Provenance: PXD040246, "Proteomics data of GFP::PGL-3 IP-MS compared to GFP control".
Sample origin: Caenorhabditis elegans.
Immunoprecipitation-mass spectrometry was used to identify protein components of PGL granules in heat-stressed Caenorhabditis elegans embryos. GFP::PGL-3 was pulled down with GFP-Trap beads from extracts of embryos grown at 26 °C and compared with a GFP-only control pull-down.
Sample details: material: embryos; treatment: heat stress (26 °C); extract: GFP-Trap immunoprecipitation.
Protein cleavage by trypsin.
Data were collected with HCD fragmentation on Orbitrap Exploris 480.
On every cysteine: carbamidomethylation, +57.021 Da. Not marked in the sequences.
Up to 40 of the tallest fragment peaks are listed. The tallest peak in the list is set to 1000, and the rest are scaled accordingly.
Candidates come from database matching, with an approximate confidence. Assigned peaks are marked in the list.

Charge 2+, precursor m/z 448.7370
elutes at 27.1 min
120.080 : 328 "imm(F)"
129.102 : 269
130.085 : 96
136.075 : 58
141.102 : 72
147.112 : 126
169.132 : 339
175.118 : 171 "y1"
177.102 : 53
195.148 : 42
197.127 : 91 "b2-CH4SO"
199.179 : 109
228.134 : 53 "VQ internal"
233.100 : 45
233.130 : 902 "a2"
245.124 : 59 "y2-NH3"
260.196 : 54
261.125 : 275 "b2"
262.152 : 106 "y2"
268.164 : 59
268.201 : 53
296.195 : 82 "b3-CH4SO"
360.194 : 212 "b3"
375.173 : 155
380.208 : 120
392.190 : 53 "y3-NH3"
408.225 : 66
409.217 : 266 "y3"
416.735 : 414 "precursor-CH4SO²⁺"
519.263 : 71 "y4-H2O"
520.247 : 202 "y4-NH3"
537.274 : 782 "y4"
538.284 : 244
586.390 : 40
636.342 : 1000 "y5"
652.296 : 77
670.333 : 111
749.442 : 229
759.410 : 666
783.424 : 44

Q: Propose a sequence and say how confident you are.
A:
#1 M[Oxidation]LVQFSR, probability 0.99

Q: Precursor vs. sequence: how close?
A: The expected m/z is 448.7366, making the error +1.0 ppm.

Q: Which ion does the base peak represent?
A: That peak, m/z 636.342, is y5: the last 5 residues (VQFSR), charge 1+.